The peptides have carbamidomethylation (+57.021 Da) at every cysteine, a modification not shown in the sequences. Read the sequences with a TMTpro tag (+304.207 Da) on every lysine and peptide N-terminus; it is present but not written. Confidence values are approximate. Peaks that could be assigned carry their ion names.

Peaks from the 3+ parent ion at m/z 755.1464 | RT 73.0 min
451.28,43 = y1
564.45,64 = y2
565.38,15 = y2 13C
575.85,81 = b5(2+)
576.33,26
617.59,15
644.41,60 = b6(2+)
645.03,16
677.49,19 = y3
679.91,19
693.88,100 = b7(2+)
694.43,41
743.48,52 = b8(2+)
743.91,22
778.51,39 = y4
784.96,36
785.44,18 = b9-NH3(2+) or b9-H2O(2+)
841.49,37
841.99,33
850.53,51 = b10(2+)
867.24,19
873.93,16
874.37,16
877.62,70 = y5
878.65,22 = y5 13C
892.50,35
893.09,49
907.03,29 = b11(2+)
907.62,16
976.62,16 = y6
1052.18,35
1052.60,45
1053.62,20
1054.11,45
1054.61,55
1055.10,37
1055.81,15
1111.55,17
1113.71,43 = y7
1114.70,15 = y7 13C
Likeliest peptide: ANKLDHVVTIIK [99%]
Modifications: only the fixed ones
Monoisotopic mass: 2262.4245 Da
Precursor mass error: -3.2 ppm
Share of listed intensity explained: 53%
Bonds covered: 7 of 11
Source protein: Protein arginine N-methyltransferase 1 (PRMT1, Q99873)
Position in protein: 132-143
Species: Homo sapiens
Neutral mass: 2262.417 Da

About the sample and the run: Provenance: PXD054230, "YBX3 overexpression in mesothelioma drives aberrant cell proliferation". Derived from Homo sapiens. Sample details: material: cultured cells; mixed conditions: mesothelioma patient-derived cell lines 7T, 8T, 13T and healthy primary control cells. Proteins were subjected to digestion with trypsin. Which instrument and fragmentation? Orbitrap Fusion Lumos and CID. Low-resolution MS/MS; allow 0.5 m/z on fragment masses.